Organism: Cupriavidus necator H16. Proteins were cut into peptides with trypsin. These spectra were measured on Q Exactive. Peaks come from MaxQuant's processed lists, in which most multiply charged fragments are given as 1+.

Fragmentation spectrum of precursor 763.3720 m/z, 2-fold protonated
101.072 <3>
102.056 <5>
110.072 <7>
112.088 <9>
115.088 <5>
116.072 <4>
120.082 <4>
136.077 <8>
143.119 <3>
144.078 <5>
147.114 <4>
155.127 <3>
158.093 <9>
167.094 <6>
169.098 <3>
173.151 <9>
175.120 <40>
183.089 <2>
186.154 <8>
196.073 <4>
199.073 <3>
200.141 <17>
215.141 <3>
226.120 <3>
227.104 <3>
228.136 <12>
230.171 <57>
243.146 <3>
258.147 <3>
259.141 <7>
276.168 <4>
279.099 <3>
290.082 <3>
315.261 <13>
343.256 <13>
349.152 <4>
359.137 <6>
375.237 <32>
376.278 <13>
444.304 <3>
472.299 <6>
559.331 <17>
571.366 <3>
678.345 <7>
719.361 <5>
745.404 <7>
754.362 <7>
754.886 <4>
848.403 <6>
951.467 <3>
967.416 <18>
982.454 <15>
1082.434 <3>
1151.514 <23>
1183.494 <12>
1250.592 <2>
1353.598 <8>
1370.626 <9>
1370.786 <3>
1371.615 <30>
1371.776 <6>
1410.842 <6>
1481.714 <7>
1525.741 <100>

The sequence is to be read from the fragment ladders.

Taking the precursor at m/z 763.3720 with its charge of 2+, we get a neutral mass of 1524.729 Da.

Here is the y series, read from the C-terminus and starting from water plus a proton (19.018):
y1 175.120: +156.102 = R
y2 276.168: +101.048 = T
y3 375.237: +99.069 = V
y ion 678.345: +303.108 = a gap, left open
y ion 967.416: +289.071 = a gap that could be C(+57.02) + E
y ion 1183.494: +216.078 = a gap that could be D + T, or E + S
MH+ minus the last y ion: 342.24 = L/I with the terminal +229.16

The b series goes from the N-terminus, and its starting value is a proton (1.007):
b1 343.256: +342.249 = L/I with the terminal +229.16
b2 444.304: +101.048 = T
b3 559.331: +115.027 = D
b4 719.361: +160.030 = C(+57.02)
b5 848.403: +129.042 = E
b ion 1151.514: +303.111 = a gap, left open
b ion 1250.592: +99.078 = V
From the last b ion to the whole peptide (MH+ - H2O): 257.13 = a gap that could be A + W, or R + T

What the steps support is [+229.1629]-LTDC[+57.0215]E<gap 303.111>VTR; they leave the rest open. Read L as L or I.

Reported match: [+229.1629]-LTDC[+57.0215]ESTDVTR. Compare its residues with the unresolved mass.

303.111 = STD (calculated 303.107)
Its calculated mass is 1524.729 Da, and the precursor gives 1524.729.

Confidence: high
Peak annotations: 1525.74 (parent+) | 230.17 (cleaved tag) | 175.12 (y1+) | 375.24 (y3+) | 1151.51 (b8+) | 967.42 (y8+) | 559.33 (b3+) | 315.26 (a1+) | 343.26 (b1+) | 1183.49 (y10+) | 158.09 (y1-NH3+) | 112.09 (imm(R-NH3)) | 259.14 (y2-NH3+) | 678.35 (y6+) | 848.40 (b5+) | 102.06 (imm(E)) | 719.36 (b4+) | 276.17 (y2+) | 444.30 (b2+) | 1250.59 (b9+)